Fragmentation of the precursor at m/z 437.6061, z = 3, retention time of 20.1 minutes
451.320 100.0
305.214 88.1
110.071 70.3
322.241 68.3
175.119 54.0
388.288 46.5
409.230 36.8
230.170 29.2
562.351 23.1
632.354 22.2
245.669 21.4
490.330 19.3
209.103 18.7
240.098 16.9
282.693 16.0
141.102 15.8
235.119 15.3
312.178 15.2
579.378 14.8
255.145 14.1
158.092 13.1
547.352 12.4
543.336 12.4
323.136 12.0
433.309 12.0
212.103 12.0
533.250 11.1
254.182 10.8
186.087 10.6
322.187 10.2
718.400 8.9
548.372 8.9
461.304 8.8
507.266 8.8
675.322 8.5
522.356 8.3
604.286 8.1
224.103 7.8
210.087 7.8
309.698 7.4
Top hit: GK[+304.2071]GGQQK[+304.2071] (prob. 0.90)
Precursor mass error: +0.1 ppm; Share of listed intensity explained: 32%; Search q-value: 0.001; Measured neutral mass: 1309.796 Da; Order not shown by the fragments: G1-K2, G4-Q5
Annotation:
451.320 100.0 = y1
305.214 88.1 = intact tag
110.071 70.3 = ?
322.241 68.3 = ?
175.119 54.0 = ?
388.288 46.5 = ?
409.230 36.8 = ?
230.170 29.2 = ?
562.351 23.1 = y2-NH3
632.354 22.2 = ?
245.669 21.4 = b2++
490.330 19.3 = b2
209.103 18.7 = ?
240.098 16.9 = ?
282.693 16.0 = ?
141.102 15.8 = ?
235.119 15.3 = ?
312.178 15.2 = ?
579.378 14.8 = y2
255.145 14.1 = ?
158.092 13.1 = ?
547.352 12.4 = b3
543.336 12.4 = ?
323.136 12.0 = ?
433.309 12.0 = y1-H2O
212.103 12.0 = ?
533.250 11.1 = ?
254.182 10.8 = ?
186.087 10.6 = ?
322.187 10.2 = ?
718.400 8.9 = ?
548.372 8.9 = ?
461.304 8.8 = ?
507.266 8.8 = ?
675.322 8.5 = ?
522.356 8.3 = ?
604.286 8.1 = ?
224.103 7.8 = ?
210.087 7.8 = ?
309.698 7.4 = ?

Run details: The analysed material came from Mus musculus. Conditions of this sample: material: chondrocytes; extract: total protein (unenriched); fraction: 04. Enzymatic digestion was performed using trypsin. Data acquired on Orbitrap Fusion Lumos.